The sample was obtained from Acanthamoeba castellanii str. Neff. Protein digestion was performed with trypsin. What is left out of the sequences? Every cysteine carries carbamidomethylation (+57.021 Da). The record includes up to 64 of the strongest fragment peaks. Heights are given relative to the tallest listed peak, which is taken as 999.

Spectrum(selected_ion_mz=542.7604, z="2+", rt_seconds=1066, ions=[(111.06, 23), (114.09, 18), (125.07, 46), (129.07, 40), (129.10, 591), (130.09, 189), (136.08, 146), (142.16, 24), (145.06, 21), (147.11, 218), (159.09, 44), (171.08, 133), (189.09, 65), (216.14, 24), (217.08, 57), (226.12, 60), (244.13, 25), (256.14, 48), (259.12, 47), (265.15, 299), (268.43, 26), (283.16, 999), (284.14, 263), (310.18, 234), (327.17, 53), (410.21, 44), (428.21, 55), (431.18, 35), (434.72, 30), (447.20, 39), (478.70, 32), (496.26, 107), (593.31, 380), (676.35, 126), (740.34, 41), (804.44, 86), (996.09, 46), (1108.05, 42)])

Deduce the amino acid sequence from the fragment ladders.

Precursor (2+) at m/z 542.7604: neutral mass 1083.506 Da.

The y ladder begins at 19.018 (water plus a proton) and is read from the C-terminus:
y1 147.11: +128.09 = K
y2 310.18: +163.07 = Y
y3 496.26: +186.08 = W
y4 593.31: +97.05 = P
y5 740.34: +147.03 = M(+15.99)
MH+ - last y ion: 344.17 = a gap, left open

Reading, N- to C-terminus: [344.17 Da]M[Oxidation]PWYK (unresolved stretches are given as masses).

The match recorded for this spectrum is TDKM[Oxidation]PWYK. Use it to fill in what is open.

- TDK: calculated 344.170, observed 344.17
Total: 1083.506 Da calculated, 1083.506 Da from the precursor.

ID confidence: secure, 99%
Assignments: y1-H2O at 129.10, y1-NH3 at 130.09, Imm-Y at 136.08, y1 at 147.11, Imm-W at 159.09, a2 at 189.09, b2 at 217.08, y2 at 310.18, b3-H2O at 327.17, b4-CH4SO at 428.21, internal-M[Oxidation]PW at 431.18, y6^2+ at 434.72, internal-PWY at 447.20, y3 at 496.26, y4 at 593.31, y5-CH4SO at 676.35, y5 at 740.34, y6-CH4SO at 804.44